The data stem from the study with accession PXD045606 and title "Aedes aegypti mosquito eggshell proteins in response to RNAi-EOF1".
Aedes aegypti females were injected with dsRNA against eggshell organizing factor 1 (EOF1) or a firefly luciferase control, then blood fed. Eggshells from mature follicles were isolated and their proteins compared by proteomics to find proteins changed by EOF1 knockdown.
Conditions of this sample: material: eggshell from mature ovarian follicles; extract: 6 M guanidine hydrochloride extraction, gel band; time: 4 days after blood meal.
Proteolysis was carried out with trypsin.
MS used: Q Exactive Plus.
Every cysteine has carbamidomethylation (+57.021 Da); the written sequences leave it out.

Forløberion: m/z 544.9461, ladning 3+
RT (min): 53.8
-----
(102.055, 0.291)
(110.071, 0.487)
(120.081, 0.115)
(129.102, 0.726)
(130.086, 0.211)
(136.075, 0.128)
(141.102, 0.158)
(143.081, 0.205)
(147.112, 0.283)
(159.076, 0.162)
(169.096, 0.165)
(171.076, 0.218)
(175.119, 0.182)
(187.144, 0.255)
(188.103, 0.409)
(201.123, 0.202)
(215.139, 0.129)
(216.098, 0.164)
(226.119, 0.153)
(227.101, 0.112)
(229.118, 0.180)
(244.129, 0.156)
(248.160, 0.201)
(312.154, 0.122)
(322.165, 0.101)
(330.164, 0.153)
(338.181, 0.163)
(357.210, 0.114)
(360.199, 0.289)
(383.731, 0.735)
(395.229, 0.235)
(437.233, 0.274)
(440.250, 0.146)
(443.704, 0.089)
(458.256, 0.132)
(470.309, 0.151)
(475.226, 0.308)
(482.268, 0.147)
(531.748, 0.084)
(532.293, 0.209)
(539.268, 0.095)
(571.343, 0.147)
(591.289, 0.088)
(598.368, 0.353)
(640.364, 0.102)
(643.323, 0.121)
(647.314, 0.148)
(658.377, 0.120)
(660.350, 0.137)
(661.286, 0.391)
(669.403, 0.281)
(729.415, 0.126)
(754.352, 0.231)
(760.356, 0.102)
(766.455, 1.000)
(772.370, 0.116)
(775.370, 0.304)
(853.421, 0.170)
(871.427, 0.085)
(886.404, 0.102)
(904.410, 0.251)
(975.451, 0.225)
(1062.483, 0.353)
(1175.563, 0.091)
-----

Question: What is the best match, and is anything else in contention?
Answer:
1) KDLTLSAEDQHFTK (99%)

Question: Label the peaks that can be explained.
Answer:
E immonium: 102.055
H immonium: 110.071
F immonium: 120.081
y1-H2O: 129.102
y1-NH3: 130.086
y1: 147.112
b2-H2O: 226.119
b2-NH3: 227.101
b2: 244.129
y2: 248.160
int(DLT-H2O): 312.154
y5-NH3++: 322.165
int(DLT): 330.164
b3: 357.210
y3: 395.229
b4-H2O: 440.250
y7-H2O++: 443.704
b4: 458.256
y9++: 531.748
y4: 532.293
parent-NH3+++: 539.268
b5: 571.343
b6-H2O: 640.364
y5-NH3: 643.323
b6: 658.377
y5: 660.350
b7: 729.415
y6: 775.370
y7-H2O: 886.404
y7: 904.410
y8: 975.451
y9: 1062.483
y10: 1175.563